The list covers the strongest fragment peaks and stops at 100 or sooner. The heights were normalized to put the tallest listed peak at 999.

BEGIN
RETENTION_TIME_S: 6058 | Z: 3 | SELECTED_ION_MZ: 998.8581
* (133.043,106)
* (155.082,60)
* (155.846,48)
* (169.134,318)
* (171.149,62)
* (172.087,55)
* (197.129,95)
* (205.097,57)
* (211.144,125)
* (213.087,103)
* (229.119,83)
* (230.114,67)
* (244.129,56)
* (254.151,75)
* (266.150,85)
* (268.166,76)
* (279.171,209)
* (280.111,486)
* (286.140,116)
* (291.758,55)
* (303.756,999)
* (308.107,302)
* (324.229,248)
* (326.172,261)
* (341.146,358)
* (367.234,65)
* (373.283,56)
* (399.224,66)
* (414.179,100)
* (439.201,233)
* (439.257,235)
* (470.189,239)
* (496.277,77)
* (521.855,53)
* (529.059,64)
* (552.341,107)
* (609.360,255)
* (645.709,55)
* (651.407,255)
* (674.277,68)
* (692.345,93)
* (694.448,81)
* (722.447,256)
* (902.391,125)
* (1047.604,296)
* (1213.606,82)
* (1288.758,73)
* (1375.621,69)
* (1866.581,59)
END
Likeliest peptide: LPIIDVAPLDIGAPDQEFGIDIGPVC(cam)FL
Confidence in the match: fairly high
Lower-ranked matches: nothing close
Modifications: carbamidomethylation on C26
Bonds covered: 10 of 27
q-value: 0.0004
Protein's organism: Equus caballus
Neutral mass: 2993.552 Da
Residues whose order the peaks leave open: L1-P2, I4-D5, P8-D10, I11-A13, P14-I22, G23-V25, F27-L28
Fragment ions: 279.171 [y2], 439.201 [y3], 692.345 [y6], 211.144 [b2], 324.229 [b3], 552.341 [b5], 651.407 [b6], 722.447 [b7], 1047.604 [b10], 1288.758 [b13], 694.448 [a7], 254.151 [internal GPV], 268.166 [internal VAP], 286.140 [internal DVA], 326.172 [internal PLD], 341.146 [internal PDQ], 367.234 [internal IGPV], 399.224 [internal IDVA], 414.179 [internal GPVC(cam)], 439.257 [internal PIID], 470.189 [internal PDQE], 496.277 [internal PLDIG], 609.360 [internal PIIDVA], 674.277 [internal PDQEFG], 133.043 [C(cam) immonium]

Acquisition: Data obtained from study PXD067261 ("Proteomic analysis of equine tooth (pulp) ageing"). Taxon: Equus caballus. Conditions of this sample: material: dental pulp of cheek tooth; extract: guanidine hydrochloride extract. Protease used: trypsin. Mass spectrometer used: Q Exactive HF.